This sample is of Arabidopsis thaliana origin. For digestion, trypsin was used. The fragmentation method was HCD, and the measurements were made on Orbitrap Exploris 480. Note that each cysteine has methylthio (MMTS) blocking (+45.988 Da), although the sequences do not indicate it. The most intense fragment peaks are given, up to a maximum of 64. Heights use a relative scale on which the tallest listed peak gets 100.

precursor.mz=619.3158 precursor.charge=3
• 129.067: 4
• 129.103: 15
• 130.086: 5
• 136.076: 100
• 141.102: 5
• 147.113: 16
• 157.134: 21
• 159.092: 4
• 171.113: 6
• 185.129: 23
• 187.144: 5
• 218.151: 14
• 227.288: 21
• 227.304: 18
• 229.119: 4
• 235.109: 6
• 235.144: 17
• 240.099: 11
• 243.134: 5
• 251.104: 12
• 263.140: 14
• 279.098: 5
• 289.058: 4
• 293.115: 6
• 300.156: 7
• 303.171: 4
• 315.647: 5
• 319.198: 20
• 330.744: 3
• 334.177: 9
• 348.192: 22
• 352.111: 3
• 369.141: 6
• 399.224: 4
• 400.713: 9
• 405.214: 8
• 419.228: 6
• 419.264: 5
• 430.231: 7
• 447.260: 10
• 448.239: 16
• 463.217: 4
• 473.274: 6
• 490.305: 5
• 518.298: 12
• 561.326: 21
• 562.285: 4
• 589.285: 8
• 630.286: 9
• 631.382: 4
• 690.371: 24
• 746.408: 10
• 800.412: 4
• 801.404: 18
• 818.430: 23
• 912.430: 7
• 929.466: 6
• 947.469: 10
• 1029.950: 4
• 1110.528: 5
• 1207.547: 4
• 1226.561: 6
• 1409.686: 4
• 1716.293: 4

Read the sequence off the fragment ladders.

With m/z 619.3158 and charge 3+, the precursor has a neutral mass of 1854.926 Da.

y ladder, starting at 19.018 for water plus a proton, read from the C-terminus:
y1 147.113: +128.095 = K
y2 218.151: +71.038 = A
y3 319.198: +101.047 = T
y4 448.239: +129.041 = E
y5 561.326: +113.087 = L/I
y6 690.371: +129.045 = E
y7 818.430: +128.059 = Q
y8 947.469: +129.039 = E
y9 1110.528: +163.059 = Y
y 1409.686: +299.158 = a gap that fits L/I + W (order open)
From the final y ion to the full peptide (MH+): 446.25 = unidentified residues

b series, N-terminal end first, starting from the mass of a proton (1.007):
b2 185.129: +184.122 = a gap that fits A + L/I (order open)
b3 348.192: +163.063 = Y
b4 447.260: +99.068 = V
b5 518.298: +71.038 = A
b6 631.382: +113.084 = L/I
b7 746.408: +115.026 = D

What the steps support is [184.122 Da]YVALDYEQELETAK; they leave the rest open. L stands for leucine or isoleucine, which have the same mass.

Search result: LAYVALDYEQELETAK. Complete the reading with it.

- LA: calculated 184.121, observed 184.122
Its calculated mass is 1854.925 Da, and the precursor gives 1854.926.

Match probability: 0.99
Ion assignments:
129.103 y1-H2O
130.086 y1-NH3
136.076 Imm-Y
147.113 y1
157.134 a2
171.113 VA internal
185.129 b2
218.151 y2
229.119 LD internal
235.109 AY internal
235.144 YV-CO internal
243.134 EL internal
251.104 DY-CO internal
263.140 YV internal
279.098 DY internal
293.115 YE internal
300.156 ALD internal
319.198 y3
334.177 AYV internal
348.192 b3
399.224 VALD internal
400.713 y7-H2O++
405.214 AYVA internal
419.264 a4
430.231 y4-H2O
447.260 b4
448.239 y4
463.217 ALDY internal
490.305 a5
518.298 b5
561.326 y5
631.382 b6
690.371 y6
746.408 b7
800.412 y7-H2O
801.404 y7-NH3
818.430 y7
929.466 y8-H2O
947.469 y8
1110.528 y9
1207.547 y10-H2O
1409.686 y12